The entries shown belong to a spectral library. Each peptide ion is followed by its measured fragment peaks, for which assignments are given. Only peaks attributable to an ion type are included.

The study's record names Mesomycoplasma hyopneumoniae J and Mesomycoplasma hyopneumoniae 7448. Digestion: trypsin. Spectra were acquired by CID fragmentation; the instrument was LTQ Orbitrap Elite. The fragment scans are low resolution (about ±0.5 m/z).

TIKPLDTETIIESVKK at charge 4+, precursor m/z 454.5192
737.1[8%] = y13²⁺
704.5[2%] = y6 iso1
703.5[8%] = y6
669.5[2%] = b6 iso1
668.5[4%] = b6
632.1[12%] = y11²⁺
591.3[2%] = y5 iso1
590.4[7%] = y5
574.5[16%] = y10²⁺
572.1[10%] = y15³⁺ or y5-H2O
534.5[100%] = y14³⁺
528.5[55%] = y14-H2O³⁺
524.0[13%] = y9²⁺
461.3[4%] = y4
440.9[12%] = b8-H2O²⁺
408.9[9%] = y7²⁺
352.4[8%] = y6²⁺
215.1[9%] = b2
187.1[18%] = a2
Confidence in the match: confident